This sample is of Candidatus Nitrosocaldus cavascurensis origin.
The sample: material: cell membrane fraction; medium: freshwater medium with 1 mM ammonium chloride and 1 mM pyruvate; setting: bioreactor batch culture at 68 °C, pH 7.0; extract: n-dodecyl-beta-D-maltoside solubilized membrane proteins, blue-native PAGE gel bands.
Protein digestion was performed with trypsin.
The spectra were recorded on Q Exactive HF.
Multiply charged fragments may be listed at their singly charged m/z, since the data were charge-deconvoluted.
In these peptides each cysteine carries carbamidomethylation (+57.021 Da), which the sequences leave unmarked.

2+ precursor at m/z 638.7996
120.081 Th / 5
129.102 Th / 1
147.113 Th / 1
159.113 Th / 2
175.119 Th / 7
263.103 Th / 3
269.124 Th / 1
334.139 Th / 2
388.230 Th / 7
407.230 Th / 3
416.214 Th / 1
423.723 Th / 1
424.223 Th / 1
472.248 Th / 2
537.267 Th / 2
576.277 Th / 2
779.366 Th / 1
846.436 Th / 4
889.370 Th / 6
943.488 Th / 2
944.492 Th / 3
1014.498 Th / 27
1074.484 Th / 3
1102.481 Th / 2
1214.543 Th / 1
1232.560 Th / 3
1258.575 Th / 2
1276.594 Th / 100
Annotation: y1+ +R (175.119), y4+ +AAA (388.230), y10+ (1014.498), b2+ +FD (263.103), b3+ +A (334.139), b8+ (889.370), b11+ +AAA (1102.481), y8-NH3+ (779.366), a11+ (1074.484), prec+ (1276.594), imm F (120.081)
Best hit: FDAFGTLDAAAR plus a sodium ion in place of a proton (+21.982 Da), site not determined, 40%